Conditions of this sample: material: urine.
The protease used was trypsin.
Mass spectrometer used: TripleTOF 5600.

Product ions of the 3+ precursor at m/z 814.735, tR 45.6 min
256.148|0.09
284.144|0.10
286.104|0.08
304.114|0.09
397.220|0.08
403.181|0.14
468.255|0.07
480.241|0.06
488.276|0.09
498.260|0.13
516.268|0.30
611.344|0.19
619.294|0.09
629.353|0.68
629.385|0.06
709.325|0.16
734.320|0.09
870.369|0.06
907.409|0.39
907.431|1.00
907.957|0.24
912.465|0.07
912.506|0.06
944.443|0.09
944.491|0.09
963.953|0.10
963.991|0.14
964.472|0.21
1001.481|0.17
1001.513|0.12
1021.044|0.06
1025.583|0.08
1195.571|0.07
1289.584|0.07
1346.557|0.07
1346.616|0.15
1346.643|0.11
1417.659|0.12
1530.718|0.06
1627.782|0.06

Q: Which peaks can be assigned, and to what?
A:
| m/z | ion |
|---|---|
| 619.294 | y5 |
| 734.320 | y6 |
| 1001.481 | y9 |
| 1289.584 | y11 |
| 1346.616 | y12 |
| 1417.659 | y13 |
| 709.325 | y13^2+ |
| 1530.718 | y14 |
| 907.431 | y16^2+ |
| 963.991 | y17^2+ |
| 304.114 | b3 |
| 403.181 | b4 |
| 516.268 | b5 |
| 629.353 | b6 |
| 912.465 | b8 |
| 1025.583 | b9 |
| 286.104 | b3-H2O |
| 498.260 | b5-H2O |
| 611.344 | b6-H2O |
| 488.276 | a5 |

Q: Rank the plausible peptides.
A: SSEVLLPWLAGC(+57.02)QGPLDQSQEK
Chance of being right: 0.99
Other candidates: none

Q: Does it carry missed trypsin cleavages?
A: No missed cleavages.

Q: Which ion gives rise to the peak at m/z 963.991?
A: Peak at m/z 963.991, assigned y17^2+: the last 17 residues (LPWLAGCQGPLDQSQEK), charge 2+.

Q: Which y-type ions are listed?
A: y5, y6, y9, y11, y12, y13, y14, y16 and y17.